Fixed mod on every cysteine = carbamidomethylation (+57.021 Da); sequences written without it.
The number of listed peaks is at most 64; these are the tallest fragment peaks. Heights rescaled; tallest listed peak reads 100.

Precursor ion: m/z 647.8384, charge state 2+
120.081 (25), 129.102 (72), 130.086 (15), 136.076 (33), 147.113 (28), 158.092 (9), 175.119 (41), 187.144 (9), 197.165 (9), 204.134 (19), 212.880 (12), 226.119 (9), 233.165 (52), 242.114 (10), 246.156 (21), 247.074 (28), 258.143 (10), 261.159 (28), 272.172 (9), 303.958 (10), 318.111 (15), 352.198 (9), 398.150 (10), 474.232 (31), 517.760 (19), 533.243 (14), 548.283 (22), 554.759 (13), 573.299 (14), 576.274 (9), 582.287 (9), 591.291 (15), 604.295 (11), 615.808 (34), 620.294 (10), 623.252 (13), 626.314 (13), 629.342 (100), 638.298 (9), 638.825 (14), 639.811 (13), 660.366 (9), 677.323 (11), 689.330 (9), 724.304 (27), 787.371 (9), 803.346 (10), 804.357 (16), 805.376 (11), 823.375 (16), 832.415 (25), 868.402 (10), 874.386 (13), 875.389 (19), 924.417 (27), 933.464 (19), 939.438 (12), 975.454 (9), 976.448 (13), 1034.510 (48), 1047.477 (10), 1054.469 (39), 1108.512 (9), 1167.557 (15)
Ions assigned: imm F = 120.081; y1-H2O+ = 129.102; y1-NH3+ = 130.086; y1+ = 147.113; y2+ = 204.134; a2+ = 233.165; b2+ = 261.159; y10++ = 517.760; y11-H2O++ = 582.287; y11++ = 591.291; precursor-H2O++ = 638.825; y6+ = 660.366; y8+ = 832.415; y9+ = 933.464; y10+ = 1034.510
Proposed peptides:
1. IFTTGDVNKDGK (0.99)
Molecular formula: C56H91N15O20
Calculated monoisotopic mass: 1293.6565 Da
Precursor error: +4.5 ppm
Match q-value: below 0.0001
Organism: Homo sapiens
Order not fixed by the main ion series: G5-D6, V7-D10

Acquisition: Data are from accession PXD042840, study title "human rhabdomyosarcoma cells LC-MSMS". The sample under study is from Homo sapiens. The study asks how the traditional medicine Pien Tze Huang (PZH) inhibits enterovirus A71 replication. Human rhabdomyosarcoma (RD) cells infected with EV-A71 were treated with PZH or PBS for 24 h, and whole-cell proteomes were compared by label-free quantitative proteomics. Sample conditions: strain: RD cell line; EV-A71 strain H; material: cells; medium: DMEM with 2% FBS; treatment: EV-A71 infection + vehicle (PBS); dose: MOI 0.01; time: 24 h. The protease used was trypsin. The mass spectrometer used was Q Exactive HF, with HCD as the fragmentation method.